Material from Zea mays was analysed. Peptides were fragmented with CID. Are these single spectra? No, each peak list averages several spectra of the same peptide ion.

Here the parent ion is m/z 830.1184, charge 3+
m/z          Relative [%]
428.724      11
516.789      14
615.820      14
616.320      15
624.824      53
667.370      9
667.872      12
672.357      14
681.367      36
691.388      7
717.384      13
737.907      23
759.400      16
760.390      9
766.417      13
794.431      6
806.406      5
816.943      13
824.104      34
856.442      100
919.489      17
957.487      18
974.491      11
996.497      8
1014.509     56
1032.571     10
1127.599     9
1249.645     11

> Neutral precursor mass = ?
That works out to 2487.333 Da: (m/z − 1.00728) × 3.

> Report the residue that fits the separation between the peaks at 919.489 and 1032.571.
It works out to 113.082, which fits leucine or isoleucine (L/I) (residue mass 113.084).

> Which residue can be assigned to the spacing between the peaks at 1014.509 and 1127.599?
Peak-to-peak difference 113.090; matches leucine or isoleucine (L/I), residue mass 113.084.

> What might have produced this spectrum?
NVVHQLDIITDLLGTPSPEAISR (confidence 0.99)

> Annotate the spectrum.
428.72 [y_8^2+], 516.79 [b_9^2+], 615.82 [b_11-H2O^2+], 616.32 [b_11-H2O^2+ isotope], 624.82 [b_11^2+], 672.36 [y_6], 681.37 [b_12^2+], 737.91 [b_13^2+], 766.42 [b_14^2+], 806.41 [b_7], 816.94 [b_15^2+], 824.10 [precursor-H2O^3+], 856.44 [y_8], 919.49 [b_8], 957.49 [y_9], 996.50 [y_10-H2O], 1014.51 [y_10], 1032.57 [b_9], 1127.60 [y_11]